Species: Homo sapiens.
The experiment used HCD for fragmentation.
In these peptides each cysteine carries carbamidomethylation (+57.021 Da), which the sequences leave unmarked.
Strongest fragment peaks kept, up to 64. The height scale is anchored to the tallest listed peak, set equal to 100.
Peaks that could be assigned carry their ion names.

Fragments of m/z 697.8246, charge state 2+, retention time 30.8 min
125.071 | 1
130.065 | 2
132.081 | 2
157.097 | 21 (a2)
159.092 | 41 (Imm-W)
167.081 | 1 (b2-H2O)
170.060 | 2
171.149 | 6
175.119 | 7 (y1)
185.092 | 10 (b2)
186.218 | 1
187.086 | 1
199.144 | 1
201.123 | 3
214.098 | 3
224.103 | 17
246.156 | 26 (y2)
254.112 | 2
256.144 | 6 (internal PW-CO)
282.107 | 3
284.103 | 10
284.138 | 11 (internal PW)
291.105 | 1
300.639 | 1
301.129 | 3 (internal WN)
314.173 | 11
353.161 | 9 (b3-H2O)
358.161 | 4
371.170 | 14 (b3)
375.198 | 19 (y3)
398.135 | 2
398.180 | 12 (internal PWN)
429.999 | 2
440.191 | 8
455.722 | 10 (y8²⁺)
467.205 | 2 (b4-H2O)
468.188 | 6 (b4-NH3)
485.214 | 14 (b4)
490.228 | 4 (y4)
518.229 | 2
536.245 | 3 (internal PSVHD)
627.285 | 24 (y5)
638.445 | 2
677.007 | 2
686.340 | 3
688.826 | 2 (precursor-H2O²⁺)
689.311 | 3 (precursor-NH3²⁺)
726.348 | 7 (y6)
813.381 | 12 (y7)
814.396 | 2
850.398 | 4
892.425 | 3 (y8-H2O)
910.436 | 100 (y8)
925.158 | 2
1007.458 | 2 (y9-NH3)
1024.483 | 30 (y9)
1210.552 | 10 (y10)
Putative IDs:
* SPWNPSVHDEAR (0.99)
Theoretical neutral mass: 1393.6375 Da | Share of listed intensity explained: 81% | Bond coverage: 10 of 11 | Source protein: AKT-interacting protein (AKTIP, Q9H8T0) | Protein positions: 239-250 | Measured neutral mass: 1393.635 Da | Residues the ladder does not order: S1-P2